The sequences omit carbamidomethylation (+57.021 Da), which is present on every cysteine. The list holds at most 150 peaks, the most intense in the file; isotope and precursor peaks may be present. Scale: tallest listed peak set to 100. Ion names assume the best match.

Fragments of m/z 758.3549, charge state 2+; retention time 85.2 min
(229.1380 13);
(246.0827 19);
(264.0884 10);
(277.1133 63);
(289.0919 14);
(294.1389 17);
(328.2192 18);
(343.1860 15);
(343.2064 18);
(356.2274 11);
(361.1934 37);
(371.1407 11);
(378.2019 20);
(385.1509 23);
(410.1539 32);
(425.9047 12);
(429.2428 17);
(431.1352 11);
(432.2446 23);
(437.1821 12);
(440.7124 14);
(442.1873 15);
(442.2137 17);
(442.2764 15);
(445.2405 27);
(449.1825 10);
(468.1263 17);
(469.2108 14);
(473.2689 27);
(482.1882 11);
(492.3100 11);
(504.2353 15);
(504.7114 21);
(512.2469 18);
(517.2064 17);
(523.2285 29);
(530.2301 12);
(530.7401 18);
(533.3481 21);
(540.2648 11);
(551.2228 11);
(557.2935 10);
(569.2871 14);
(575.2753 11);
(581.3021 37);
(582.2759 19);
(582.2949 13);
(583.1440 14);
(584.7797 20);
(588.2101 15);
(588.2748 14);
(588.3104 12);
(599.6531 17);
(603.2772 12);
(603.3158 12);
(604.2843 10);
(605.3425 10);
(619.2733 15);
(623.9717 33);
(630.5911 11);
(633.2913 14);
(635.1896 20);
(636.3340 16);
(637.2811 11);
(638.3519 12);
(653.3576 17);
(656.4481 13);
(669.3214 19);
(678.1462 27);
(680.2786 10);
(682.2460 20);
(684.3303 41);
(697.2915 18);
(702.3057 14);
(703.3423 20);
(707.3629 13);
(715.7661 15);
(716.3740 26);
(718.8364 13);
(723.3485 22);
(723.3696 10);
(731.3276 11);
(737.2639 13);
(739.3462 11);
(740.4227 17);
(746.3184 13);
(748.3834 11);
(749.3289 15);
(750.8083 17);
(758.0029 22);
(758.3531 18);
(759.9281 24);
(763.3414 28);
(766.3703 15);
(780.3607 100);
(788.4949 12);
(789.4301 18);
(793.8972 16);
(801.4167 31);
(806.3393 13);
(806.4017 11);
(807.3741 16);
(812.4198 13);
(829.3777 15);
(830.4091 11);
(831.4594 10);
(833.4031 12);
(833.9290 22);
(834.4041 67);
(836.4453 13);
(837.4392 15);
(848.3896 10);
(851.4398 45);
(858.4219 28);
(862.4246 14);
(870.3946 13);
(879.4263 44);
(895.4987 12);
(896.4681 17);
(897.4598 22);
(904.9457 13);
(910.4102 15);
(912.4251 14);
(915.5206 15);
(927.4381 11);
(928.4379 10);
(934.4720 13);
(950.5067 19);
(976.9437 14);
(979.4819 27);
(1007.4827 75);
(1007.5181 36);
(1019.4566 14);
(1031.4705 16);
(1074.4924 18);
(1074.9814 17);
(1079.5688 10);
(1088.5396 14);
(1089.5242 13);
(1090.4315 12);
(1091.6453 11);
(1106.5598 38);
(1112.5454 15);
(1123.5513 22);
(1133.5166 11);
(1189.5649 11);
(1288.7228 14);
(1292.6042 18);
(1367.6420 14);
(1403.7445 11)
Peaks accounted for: b3 378.2019 | y3 410.1539 | b4-H2O 473.2689 | y5-H2O 619.2733 | y5 637.2811 | precursor^2+ 758.3531 | b6 780.3607 | b7 879.4263 | b8 1007.4827 | b9-H2O 1088.5396 | b9-NH3 1089.5242 | b9 1106.5598
Rank 1: YLTLCEVQVFED 90%
PTMs: only the fixed ones
Theoretical neutral mass: 1514.6963 Da
Cleavages seen: 5 of 11
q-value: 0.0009
From protein: Fucolectin-like (LOC109073156, A0A9Q9Z823)
Position in protein: 166-177
Measured neutral mass: 1514.695 Da
Order not shown by the fragments: Y1-T3, L4-E6, F10-D12

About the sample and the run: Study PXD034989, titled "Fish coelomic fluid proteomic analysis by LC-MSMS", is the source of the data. Peptides were generated by digestion with trypsin. The measurements were made on timsTOF Pro.